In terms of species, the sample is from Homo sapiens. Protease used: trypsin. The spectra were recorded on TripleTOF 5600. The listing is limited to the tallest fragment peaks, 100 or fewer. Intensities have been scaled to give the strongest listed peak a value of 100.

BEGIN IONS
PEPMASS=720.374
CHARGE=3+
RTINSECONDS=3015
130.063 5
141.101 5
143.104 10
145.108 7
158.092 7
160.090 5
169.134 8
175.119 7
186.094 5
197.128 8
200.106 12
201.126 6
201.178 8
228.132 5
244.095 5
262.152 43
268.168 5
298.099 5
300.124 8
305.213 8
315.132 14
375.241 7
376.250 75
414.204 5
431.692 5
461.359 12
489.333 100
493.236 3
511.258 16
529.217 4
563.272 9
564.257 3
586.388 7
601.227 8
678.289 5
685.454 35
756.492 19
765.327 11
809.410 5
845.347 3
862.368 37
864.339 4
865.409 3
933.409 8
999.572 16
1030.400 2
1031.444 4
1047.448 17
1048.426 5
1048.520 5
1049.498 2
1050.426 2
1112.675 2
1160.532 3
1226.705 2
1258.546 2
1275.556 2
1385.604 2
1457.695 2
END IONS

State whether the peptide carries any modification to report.
Yes, namely an iTRAQ 8-plex tag on the N-terminus.

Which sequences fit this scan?
(+304.21)-AIPVAQDLNAPSDWDSR, probability 0.99

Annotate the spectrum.
158.092: y1-NH3
169.134: internal PV-CO
175.119: y1
197.128: internal PV
228.132: internal LN
244.095: internal QD
262.152: y2
305.213: whole tag
315.132: internal AQD
376.250: b1
431.692: y7^2+
489.333: b2
586.388: b3
601.227: internal PSDWD
678.289: y5
685.454: b4
756.492: b5
765.327: y6
845.347: y7-NH3
862.368: y7
933.409: y8
999.572: b7
1047.448: y9
1112.675: b8
1160.532: y10
1226.705: b9
1258.546: y11-NH3
1275.556: y11
1385.604: y12-H2O

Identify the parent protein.
Osteopontin (SPP1, P10451), residues 204 to 220.

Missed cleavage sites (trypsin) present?
The peptide contains none.

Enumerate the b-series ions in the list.
b1, b2, b3, b4, b5, b7, b8 and b9.